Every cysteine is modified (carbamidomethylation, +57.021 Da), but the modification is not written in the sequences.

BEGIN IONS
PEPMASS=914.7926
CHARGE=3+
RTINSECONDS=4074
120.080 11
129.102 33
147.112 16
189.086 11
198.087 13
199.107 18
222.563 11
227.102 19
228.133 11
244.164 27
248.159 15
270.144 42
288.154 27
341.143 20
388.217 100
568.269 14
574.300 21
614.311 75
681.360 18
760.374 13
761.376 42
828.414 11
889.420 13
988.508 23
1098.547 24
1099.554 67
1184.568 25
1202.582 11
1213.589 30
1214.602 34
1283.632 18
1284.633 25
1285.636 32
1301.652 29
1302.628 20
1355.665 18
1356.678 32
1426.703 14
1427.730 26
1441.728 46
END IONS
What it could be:
1. KAVGSMPTAGSAGSVPENLNLFPEPGSK | strong, 90%
Calculated mass: 2741.3694 Da
Matched intensity: 63%
Bond coverage: 8 of 27
Protein: Stromal membrane-associated protein 2 (Smap2, Q7TN29)
Position in protein: 226-253
Species: Mus musculus
Neutral mass: 2741.356 Da
Residues whose order the peaks leave open: K1-M6, P7-S14, P16-L19, N20-L21, P23-E24, P25-S27
Peak annotations:
mz,ion
120.080,F immonium
129.102,y(1)-H2O
147.112,y(1)
199.107,internal PT
227.102,internal PE
228.133,internal NL
270.144,internal PTA
341.143,internal PEN
388.217,y(4)
568.269,internal PENLN
574.300,b(6)
614.311,y(6)
761.376,y(7)
988.508,y(9)
1184.568,b(14)-H2O
1202.582,b(14)
1213.589,y(25)-H2O^2+
1283.632,b(15)-H2O
1284.633,b(15)-NH3
1285.636,b(15)-NH3 isotope
1301.652,b(15)
1441.728,y(13)

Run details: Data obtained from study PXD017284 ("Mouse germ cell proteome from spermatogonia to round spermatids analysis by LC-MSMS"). Sample origin: Mus musculus. The protease here was trypsin. Mass spectrometer Q Exactive HF, fragmentation HCD.